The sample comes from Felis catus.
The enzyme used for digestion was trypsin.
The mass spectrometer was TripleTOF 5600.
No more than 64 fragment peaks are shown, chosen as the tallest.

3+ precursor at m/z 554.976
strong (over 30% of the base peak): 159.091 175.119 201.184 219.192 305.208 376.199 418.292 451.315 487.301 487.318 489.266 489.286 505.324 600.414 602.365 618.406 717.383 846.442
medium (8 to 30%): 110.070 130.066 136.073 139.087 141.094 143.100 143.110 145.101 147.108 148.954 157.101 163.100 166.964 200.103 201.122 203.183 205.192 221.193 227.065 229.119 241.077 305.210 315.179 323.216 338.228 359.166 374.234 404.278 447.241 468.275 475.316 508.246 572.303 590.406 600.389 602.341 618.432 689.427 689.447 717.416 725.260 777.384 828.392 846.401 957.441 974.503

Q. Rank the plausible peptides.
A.
- (+304.21)-LSLAQEDLISNR: firm

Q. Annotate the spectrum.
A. 505.324 -> b2, 418.292 -> b1, 487.318 -> b2-H2O, 618.406 -> b3, 602.365 -> y5, 175.119 -> y1, 376.199 -> y3, 717.383 -> y6, 489.286 -> y4, 846.442 -> y7, 600.414 -> b3-H2O, 689.447 -> b4, 305.210 -> cleaved tag, 359.166 -> y3-NH3, 590.406 -> a3, 200.103 -> internal AQ, 201.122 -> internal SL, 974.503 -> y8, 229.119 -> internal DL

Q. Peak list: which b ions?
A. b1, b2, b3 and b4.

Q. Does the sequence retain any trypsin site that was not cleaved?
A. No.